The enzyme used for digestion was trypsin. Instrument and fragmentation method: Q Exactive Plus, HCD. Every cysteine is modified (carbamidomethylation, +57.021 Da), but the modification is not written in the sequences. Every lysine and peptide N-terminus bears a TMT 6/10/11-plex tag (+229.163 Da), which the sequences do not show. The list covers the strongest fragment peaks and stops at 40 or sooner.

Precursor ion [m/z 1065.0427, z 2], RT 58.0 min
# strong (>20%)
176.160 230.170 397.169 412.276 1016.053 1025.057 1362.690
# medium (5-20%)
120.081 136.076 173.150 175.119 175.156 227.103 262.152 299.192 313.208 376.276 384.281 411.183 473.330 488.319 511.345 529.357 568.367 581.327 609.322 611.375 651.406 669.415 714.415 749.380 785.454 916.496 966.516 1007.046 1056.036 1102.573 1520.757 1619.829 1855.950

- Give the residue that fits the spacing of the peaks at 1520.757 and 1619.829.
  The interval measures 99.072 and matches valine (V), residue mass 99.068.

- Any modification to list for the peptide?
  Affirmative: phosphorylation on S1.

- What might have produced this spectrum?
  S(+79.97)LVGTPYWMAPELISR
Posterior probability: 99%
Other contenders: none

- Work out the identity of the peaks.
  136.076 is imm. Y | 175.119 is y1 | 227.103 is internal PE | 230.170 is intact tag | 262.152 is y2 | 397.169 is b1 | 412.276 is b2-H3PO4 | 488.319 is y4 | 511.345 is b3-H3PO4 | 568.367 is b4-H3PO4 | 581.327 is a3 | 609.322 is b3 | 669.415 is b5-H3PO4 | 714.415 is y6 | 749.380 is b5-H2O | 785.454 is y7 | 916.496 is y8 | 1016.053 is p-H3PO4++ | 1056.036 is p-H2O++ | 1102.573 is y9 | 1362.690 is y11 | 1520.757 is y13 | 1619.829 is y14